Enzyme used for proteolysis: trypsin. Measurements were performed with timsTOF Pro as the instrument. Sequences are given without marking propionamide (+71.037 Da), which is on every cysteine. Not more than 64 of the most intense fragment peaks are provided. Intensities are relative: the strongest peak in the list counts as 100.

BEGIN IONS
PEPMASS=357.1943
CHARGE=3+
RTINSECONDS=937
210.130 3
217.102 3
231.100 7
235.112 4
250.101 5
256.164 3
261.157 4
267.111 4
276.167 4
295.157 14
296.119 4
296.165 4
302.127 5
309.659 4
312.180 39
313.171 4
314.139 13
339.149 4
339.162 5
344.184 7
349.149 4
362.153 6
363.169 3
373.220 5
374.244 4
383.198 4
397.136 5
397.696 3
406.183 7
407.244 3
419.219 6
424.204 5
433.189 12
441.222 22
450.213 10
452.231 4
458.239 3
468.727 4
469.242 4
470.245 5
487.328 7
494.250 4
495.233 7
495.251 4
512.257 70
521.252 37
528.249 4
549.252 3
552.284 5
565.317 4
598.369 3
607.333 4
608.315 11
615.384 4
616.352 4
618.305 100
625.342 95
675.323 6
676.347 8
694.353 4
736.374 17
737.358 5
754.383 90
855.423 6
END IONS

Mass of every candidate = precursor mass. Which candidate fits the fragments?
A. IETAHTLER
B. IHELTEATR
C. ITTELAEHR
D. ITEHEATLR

(C)
Matched b and y ion counts: 2 for A, 1 for B, 7 for C and 2 for D.

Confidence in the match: 0.99
Peak identities:
312.18 y2
441.22 y3
512.26 y4
625.34 y5
313.17 y5++
754.38 y6
855.42 y7
295.16 y2-NH3
494.25 y4-H2O
495.23 y4-NH3
607.33 y5-H2O
608.32 y5-NH3
736.37 y6-H2O
737.36 y6-NH3
419.22 y7-H2O++
267.11 int. EH
344.18 int. TEL